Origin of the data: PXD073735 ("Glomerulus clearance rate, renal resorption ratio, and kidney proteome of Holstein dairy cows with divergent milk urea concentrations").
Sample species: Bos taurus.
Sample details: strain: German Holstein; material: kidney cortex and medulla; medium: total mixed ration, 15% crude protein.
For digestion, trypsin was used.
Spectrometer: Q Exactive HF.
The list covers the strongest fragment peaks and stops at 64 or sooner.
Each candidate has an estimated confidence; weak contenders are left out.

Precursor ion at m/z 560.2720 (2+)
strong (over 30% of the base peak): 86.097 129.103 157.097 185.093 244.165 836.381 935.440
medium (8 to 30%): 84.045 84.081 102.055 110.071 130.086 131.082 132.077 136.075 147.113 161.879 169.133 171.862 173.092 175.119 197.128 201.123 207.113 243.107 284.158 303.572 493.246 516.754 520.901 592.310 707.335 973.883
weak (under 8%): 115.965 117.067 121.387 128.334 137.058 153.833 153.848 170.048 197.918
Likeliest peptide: SPVEDVC[Propionamide]TAK
Match confidence: high, 99%
Alternative assignments: none
Chemical formula: C46H78N12O18S; Theoretical neutral mass: 1118.5278 Da; Bond coverage: 7 of 9; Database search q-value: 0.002; Protein: Antithrombin-III (SERPINC1, P41361); Stretches of unproven order: C7-A9
Assignments: y1 (147.113), y4 (493.246), y5 (592.310), y6 (707.335), y7 (836.381), y8 (935.440), y9++ (516.754), b2 (185.093), b3 (284.158), y1-H2O (129.103), y1-NH3 (130.086), y2-NH3 (201.123), a2 (157.097), E-H2O immonium (84.045), K-NH3 immonium (84.081), E immonium (102.055)